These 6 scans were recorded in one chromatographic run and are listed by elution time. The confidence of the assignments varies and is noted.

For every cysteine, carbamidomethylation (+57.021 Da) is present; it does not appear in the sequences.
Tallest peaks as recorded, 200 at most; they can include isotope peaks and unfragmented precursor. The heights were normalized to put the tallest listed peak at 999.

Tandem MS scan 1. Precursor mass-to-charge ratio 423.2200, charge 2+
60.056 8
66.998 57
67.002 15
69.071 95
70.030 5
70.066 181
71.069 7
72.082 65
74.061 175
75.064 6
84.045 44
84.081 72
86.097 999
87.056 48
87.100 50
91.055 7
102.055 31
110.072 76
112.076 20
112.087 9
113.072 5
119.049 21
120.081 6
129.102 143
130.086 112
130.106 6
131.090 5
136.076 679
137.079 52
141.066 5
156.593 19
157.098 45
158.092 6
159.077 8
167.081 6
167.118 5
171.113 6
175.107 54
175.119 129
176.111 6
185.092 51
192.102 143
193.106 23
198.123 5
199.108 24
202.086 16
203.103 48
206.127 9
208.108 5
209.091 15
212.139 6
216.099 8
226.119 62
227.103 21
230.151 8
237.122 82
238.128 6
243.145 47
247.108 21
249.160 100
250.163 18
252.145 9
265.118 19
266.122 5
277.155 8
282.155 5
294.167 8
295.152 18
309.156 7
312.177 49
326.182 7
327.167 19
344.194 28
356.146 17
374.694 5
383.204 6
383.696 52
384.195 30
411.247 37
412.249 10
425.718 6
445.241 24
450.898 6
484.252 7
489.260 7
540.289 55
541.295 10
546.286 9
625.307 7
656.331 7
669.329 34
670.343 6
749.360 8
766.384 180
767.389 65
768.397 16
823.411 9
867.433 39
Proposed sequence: unknown

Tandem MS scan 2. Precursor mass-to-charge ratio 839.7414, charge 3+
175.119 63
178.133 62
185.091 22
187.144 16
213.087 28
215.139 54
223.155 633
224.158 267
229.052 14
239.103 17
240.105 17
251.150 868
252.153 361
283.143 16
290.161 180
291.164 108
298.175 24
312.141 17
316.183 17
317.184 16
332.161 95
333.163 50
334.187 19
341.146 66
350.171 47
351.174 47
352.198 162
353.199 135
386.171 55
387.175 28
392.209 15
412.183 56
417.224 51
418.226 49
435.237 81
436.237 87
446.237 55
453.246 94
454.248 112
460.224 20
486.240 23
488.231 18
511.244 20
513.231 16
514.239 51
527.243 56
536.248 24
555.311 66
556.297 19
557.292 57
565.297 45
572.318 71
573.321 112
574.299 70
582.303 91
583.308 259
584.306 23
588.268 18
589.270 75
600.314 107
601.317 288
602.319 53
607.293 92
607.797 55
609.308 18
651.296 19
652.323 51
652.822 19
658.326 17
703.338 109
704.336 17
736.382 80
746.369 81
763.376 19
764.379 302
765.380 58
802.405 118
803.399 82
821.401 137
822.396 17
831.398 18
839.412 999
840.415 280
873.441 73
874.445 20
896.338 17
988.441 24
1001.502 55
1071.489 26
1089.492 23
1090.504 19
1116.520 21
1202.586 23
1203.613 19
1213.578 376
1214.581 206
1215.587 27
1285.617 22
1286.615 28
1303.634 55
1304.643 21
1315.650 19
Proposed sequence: unknown

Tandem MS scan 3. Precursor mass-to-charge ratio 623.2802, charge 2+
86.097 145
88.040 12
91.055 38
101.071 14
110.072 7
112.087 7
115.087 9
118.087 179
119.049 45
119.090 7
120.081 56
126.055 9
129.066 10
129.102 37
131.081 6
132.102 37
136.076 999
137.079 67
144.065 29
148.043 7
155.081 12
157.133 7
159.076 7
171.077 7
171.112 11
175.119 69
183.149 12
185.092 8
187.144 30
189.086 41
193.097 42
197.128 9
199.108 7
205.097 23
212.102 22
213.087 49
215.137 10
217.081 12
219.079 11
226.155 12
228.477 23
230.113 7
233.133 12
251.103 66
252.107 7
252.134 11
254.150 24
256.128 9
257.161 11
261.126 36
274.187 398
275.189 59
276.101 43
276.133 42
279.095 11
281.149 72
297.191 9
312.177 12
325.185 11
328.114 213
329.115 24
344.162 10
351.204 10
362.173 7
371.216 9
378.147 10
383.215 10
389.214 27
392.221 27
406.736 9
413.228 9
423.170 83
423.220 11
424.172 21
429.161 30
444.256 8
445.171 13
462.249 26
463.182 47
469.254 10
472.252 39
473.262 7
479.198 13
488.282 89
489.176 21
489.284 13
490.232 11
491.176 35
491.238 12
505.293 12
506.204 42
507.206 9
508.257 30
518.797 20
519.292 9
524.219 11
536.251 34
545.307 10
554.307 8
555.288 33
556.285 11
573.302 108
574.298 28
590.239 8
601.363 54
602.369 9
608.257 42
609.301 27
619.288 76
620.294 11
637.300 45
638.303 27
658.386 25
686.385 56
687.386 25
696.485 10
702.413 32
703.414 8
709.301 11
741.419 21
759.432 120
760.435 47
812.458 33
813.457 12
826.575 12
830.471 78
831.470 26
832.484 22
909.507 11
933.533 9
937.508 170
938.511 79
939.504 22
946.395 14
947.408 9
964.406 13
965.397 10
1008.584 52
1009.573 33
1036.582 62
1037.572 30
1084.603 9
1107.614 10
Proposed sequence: no confident match
Part of the spectrum fits: DTSLRLPPGVAGTIVDVR (3+), giving y1 = 175.119, b2 = 217.081, y2 = 274.187, y3 = 389.214, y4 = 488.282, b5 = 573.302, y5 = 601.363, b6 = 686.385, y6 = 702.413, y7 = 759.432, y8 = 830.471, b9 = 937.508, b10 = 1036.582, b11 = 1107.614

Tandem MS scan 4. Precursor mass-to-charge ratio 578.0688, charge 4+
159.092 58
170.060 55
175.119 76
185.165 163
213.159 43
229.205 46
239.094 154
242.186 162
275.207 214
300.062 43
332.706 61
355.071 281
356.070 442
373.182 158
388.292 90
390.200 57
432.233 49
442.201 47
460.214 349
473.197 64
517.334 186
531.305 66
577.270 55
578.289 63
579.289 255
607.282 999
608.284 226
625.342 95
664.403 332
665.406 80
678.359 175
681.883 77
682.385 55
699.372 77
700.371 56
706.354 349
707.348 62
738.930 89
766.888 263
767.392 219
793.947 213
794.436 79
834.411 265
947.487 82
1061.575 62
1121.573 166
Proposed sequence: unidentified

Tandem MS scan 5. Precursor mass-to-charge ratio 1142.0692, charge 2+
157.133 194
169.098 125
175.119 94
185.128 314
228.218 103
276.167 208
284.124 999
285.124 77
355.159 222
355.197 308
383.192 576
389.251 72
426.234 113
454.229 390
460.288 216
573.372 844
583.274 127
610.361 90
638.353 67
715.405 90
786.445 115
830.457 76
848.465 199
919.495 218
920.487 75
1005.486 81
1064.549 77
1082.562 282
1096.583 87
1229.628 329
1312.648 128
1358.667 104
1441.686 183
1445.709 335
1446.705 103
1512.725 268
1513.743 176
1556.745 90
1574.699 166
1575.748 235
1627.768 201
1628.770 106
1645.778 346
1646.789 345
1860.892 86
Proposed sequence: unidentified

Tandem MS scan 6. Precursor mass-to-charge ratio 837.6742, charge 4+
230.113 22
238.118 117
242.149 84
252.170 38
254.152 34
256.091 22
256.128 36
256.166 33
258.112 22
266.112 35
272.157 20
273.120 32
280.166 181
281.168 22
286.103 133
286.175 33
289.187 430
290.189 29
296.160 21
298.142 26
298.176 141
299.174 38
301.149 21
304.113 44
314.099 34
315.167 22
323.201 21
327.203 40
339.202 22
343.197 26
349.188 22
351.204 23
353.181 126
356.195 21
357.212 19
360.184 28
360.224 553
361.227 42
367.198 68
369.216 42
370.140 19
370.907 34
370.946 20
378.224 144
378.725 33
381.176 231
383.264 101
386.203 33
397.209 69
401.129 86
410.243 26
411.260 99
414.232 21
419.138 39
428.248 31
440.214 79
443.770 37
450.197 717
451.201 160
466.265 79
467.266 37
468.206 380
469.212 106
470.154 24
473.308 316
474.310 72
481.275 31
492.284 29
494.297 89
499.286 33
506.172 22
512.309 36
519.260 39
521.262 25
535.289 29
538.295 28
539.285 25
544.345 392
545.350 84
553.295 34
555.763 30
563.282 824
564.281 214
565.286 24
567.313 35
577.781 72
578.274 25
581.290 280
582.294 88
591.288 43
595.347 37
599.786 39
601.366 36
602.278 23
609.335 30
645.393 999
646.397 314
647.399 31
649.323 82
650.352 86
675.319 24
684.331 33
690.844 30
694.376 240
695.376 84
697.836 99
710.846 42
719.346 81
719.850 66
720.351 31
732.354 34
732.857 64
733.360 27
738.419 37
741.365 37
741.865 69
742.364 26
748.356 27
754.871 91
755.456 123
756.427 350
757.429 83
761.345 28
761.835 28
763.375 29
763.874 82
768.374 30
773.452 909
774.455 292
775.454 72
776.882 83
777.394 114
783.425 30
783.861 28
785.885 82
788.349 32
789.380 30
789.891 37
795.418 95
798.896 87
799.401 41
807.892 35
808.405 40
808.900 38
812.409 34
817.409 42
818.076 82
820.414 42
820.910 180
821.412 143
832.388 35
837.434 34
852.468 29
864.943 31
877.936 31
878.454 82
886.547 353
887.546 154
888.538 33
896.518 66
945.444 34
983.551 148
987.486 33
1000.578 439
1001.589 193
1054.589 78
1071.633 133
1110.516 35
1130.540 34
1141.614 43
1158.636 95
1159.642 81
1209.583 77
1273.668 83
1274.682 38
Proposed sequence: no peptide assigned

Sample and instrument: Sample origin: Caulobacter vibrioides. The study maps protein interaction partners of the cell-division regulator DipM and its autolysin targets in Caulobacter crescentus by crosslinking co-immunoprecipitation and mass spectrometry. These runs belong to the SdpA-FLAG bait experiment, in which the FLAG-tagged lytic transglycosylase SdpA is compared with an untagged SdpA control strain. Sample details: strain: NA1000 derivative; material: cells; extract: anti-FLAG co-immunoprecipitation after formaldehyde crosslinking. Enzyme used for proteolysis: trypsin. Setup: Q Exactive Plus, HCD.